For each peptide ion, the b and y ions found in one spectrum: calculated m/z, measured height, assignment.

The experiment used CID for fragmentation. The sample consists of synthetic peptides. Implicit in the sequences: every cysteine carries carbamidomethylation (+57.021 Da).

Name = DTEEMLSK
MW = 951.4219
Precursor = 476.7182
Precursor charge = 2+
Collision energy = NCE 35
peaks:
	736.355, 1.00 <y6>
	607.312, 0.54 <y5>
	217.082, 0.30 <b2>
	234.145, 0.27 <y2>
	719.292, 0.17 <b6>
	347.229, 0.14 <y3>
	419.205, 0.07 <y7^2+>
	606.208, 0.06 <b5>
	806.324, 0.06 <b7>
	346.124, 0.05 <b3>
	147.113, 0.03 <y1>
	368.681, 0.03 <y6^2+>

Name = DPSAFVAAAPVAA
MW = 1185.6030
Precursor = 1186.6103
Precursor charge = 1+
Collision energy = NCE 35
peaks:
	830.404, 1.00 <b9>
	1097.563, 0.22 <b12>
	759.367, 0.17 <b8>
	1026.526, 0.08 <b11>
	688.330, 0.06 <b7>
	1071.583, 0.04 <y12>
	617.293, 0.02 <b6>
	927.457, 0.01 <b10>

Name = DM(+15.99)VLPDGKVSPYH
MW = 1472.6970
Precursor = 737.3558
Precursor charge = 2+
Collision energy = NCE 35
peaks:
	999.489, 1.00 <y9>
	362.138, 0.42 <b3>
	1318.635, 0.18 <b12>
	475.222, 0.16 <b4>
	679.842, 0.14 <y12^2+>
	263.070, 0.13 <b2>
	659.821, 0.12 <b12^2+>
	787.410, 0.11 <y7>
	556.790, 0.09 <y10^2+>
	1112.573, 0.09 <y10>
	1058.519, 0.07 <b10>
	500.248, 0.06 <y9^2+>
	606.325, 0.06 <y11^2+>
	416.193, 0.05 <y3>
	503.225, 0.05 <y4>
	572.275, 0.04 <b5>
	687.302, 0.04 <b6>
	971.487, 0.04 <b9>
	602.293, 0.03 <y5>
	902.437, 0.03 <y8>
	1211.642, 0.03 <y11>
	319.140, 0.02 <y2>
	394.208, 0.02 <y7^2+>
	451.722, 0.02 <y8^2+>
	578.289, 0.02 <b11^2+>
	872.418, 0.02 <b8>
	486.247, 0.01 <b9^2+>

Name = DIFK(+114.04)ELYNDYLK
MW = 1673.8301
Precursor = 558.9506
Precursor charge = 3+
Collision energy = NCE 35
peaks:
	723.867, 1.00 <y10^2+>
	650.333, 0.08 <y9^2+>
	229.118, 0.06 <b2>
	652.330, 0.03 <y5>
	815.393, 0.03 <y6>
	408.200, 0.02 <y6^2+>
	430.729, 0.02 <b6^2+>
	464.742, 0.01 <y7^2+>
	512.261, 0.01 <b7^2+>
	529.264, 0.01 <y8^2+>

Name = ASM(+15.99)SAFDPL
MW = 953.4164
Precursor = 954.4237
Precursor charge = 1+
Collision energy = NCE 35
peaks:
	726.276, 1.00 <b7>
	611.249, 0.16 <b6>
	464.181, 0.15 <b5>
	649.319, 0.05 <y6>
	796.355, 0.03 <y7>
	306.112, 0.02 <b3>
	393.144, 0.02 <b4>
	823.329, 0.02 <b8>
	562.287, 0.01 <y5>

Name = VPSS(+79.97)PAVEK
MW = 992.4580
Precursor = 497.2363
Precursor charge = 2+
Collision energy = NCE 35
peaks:
	447.702, 1.00 <y8^2+>
	847.360, 0.11 <b8>
	399.176, 0.09 <y7^2+>
	147.113, 0.04 <y1>
	797.344, 0.04 <y7>
	197.128, 0.03 <b2>
	276.155, 0.03 <y2>
	543.314, 0.03 <y5>
	718.317, 0.02 <b7>
	284.160, 0.01 <b3>
	355.660, 0.01 <y6^2+>
	375.224, 0.01 <y3>
	894.397, 0.01 <y8>

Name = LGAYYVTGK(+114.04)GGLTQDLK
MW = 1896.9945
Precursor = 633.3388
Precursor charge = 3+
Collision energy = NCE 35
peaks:
	828.933, 1.00 <y14^2+>
	747.402, 0.88 <y13^2+>
	616.336, 0.69 <y11^2+>
	892.963, 0.67 <y16^2+>
	864.452, 0.62 <y15^2+>
	665.870, 0.59 <y12^2+>
	831.457, 0.36 <y8>
	698.367, 0.31 <b13^2+>
	565.812, 0.28 <y10^2+>
	604.330, 0.28 <y5>
	667.345, 0.23 <b6>
	819.910, 0.19 <b15^2+>
	774.436, 0.16 <y7>
	568.277, 0.15 <b5>
	260.197, 0.13 <y2>
	242.150, 0.11 <b3>
	405.213, 0.10 <b4>
	537.301, 0.10 <y9^2+>
	503.282, 0.08 <y4>
	717.414, 0.08 <y6>
	768.393, 0.08 <b7>
	534.280, 0.06 <b9^2+>
	562.790, 0.06 <b10^2+>
	375.224, 0.04 <y3>
	876.452, 0.04 <b16^2+>
	762.396, 0.03 <b14^2+>
	825.414, 0.03 <b8>
	1067.552, 0.03 <b9>
	359.211, 0.02 <y6^2+>
	416.232, 0.02 <y8^2+>
	591.301, 0.02 <b11^2+>
	647.843, 0.02 <b12^2+>
	1130.616, 0.02 <y10>
	1231.664, 0.02 <y11>
	1073.595, 0.01 <y9>
	1124.573, 0.01 <b10>

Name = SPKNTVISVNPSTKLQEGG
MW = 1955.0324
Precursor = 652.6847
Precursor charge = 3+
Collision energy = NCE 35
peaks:
	847.975, 1.00 <b16^2+>
	608.812, 0.65 <y12^2+>
	520.790, 0.55 <b10^2+>
	916.473, 0.46 <y9>
	458.740, 0.25 <y9^2+>
	515.762, 0.20 <y10^2+>
	912.497, 0.19 <b17^2+>
	1030.516, 0.17 <y10>
	926.531, 0.15 <b9>
	783.946, 0.14 <b15^2+>
	463.769, 0.12 <b9^2+>
	740.430, 0.12 <b7>
	1040.573, 0.12 <b10>
	827.462, 0.08 <b8>
	262.103, 0.06 <y3>
	390.162, 0.06 <y4>
	503.246, 0.06 <y5>
	631.341, 0.06 <y6>
	727.404, 0.06 <b14^2+>
	414.235, 0.05 <b8^2+>
	732.389, 0.05 <y7>
	819.421, 0.05 <y8>
	370.719, 0.04 <b7^2+>
	569.317, 0.04 <b11^2+>
	565.296, 0.03 <y11^2+>
	612.833, 0.03 <b12^2+>
	528.278, 0.02 <b5>
	886.481, 0.01 <y17^2+>

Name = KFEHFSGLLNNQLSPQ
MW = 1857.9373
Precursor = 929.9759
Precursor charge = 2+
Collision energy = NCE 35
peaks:
	856.941, 1.00 <b15^2+>
	1615.823, 0.96 <b14>
	808.415, 0.71 <b14^2+>
	1528.791, 0.47 <b13>
	1059.562, 0.31 <b9>
	913.474, 0.27 <y8>
	764.899, 0.25 <b13^2+>
	865.928, 0.25 <y15^2+>
	800.390, 0.24 <y7>
	946.478, 0.22 <b8>
	689.341, 0.17 <b5>
	1173.605, 0.16 <b10>
	331.161, 0.14 <y3>
	1170.611, 0.13 <y11>
	1415.707, 0.13 <b12>
	776.373, 0.12 <b6>
	792.394, 0.11 <y14^2+>
	1287.648, 0.11 <b11>
	542.272, 0.10 <b4>
	833.394, 0.09 <b7>
	1454.739, 0.08 <y13>
	708.357, 0.07 <b12^2+>
	686.347, 0.06 <y6>
	1083.579, 0.06 <y10>
	1317.680, 0.06 <y12>
	727.873, 0.05 <y13^2+>
	444.245, 0.04 <y4>
	572.304, 0.04 <y5>
	644.328, 0.04 <b11^2+>
	1583.781, 0.04 <y14>
	1026.558, 0.03 <y9>
	405.213, 0.02 <b3>
	530.285, 0.02 <b9^2+>
	1712.875, 0.02 <b15>